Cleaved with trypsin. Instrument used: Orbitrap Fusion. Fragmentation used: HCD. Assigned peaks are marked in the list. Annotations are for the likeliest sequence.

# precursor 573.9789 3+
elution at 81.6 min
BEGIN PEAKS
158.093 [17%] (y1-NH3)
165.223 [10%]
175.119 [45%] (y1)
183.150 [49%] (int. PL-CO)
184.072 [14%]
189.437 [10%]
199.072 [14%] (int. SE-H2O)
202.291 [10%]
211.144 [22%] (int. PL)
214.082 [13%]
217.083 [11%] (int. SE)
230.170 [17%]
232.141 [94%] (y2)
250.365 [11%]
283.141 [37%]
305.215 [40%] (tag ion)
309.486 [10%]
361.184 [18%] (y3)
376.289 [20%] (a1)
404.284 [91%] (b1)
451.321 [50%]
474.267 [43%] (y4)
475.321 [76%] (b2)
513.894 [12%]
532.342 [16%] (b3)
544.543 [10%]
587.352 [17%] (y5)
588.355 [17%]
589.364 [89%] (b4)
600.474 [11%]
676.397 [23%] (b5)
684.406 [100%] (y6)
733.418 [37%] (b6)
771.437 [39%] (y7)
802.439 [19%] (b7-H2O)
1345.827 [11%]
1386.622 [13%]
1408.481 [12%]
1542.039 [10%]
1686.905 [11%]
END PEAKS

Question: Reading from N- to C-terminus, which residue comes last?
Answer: R, that is, arginine.

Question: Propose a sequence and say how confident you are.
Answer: [TMTpro]-VAGGSGSESPLLEGR [0.99]

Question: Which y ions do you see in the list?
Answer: y1, y2, y3, y4, y5, y6 and y7.

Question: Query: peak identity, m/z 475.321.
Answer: Ion b2 is the peak at m/z 475.321: the first 2 residues (VA), charge 1+.

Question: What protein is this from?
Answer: Phosphatidylserine synthase 2 (Ptdss2, B2GV22), residues 8 to 22 (not unique: other genes encoding it, 1).